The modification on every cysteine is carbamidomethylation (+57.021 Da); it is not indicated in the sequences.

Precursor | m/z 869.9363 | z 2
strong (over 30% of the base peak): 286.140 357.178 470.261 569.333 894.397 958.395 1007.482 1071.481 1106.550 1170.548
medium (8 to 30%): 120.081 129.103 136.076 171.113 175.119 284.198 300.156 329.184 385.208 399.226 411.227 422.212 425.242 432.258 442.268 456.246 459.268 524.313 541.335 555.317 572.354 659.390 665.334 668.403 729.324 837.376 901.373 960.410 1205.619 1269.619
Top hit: GLDALVVIGGDGSYM[Oxidation]GAK
Confidence in the match: 0.99
Molecular formula: C75H123N19O26S; Monoisotopic mass: 1737.8607 Da; Precursor mass error: -1.5 ppm; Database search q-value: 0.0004; Source protein: ATP-dependent 6-phosphofructokinase (pfkA, Q9Z6C3); Taxon: Enterobacter cloacae; Precursor neutral mass: 1737.858 Da; Order not shown by the fragments: G1-L2, G10-D11, G12-Y14, M15-K18
Annotation: 129.103 (y1-H2O), 136.076 (Imm-Y), 171.113 (b2), 284.198 (int(ALV)), 286.140 (b3), 300.156 (int(LDA)), 329.184 (a4), 357.178 (b4), 399.226 (int(DALV)), 422.212 (y4), 442.268 (a5), 470.261 (b5), 541.335 (a6), 569.333 (b6), 668.403 (b7), 729.324 (y7), 837.376 (y9-CH4SO), 894.397 (y10-CH4SO), 901.373 (y9), 958.395 (y10), 1007.482 (y11-CH4SO), 1071.481 (y11), 1106.550 (y12-CH4SO), 1170.548 (y12), 1205.619 (y13-CH4SO), 1269.619 (y13)

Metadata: The sample under study is from Enterobacter cloacae. Conditions of this sample: strain: ATCC 23355; material: cell lysate; extract: streptavidin enrichment of click-labelled proteins. Digestion of the proteins employed trypsin. Instrument used: Q Exactive Plus. Where isotope peaks gave a fragment's charge, it was converted to its singly charged m/z.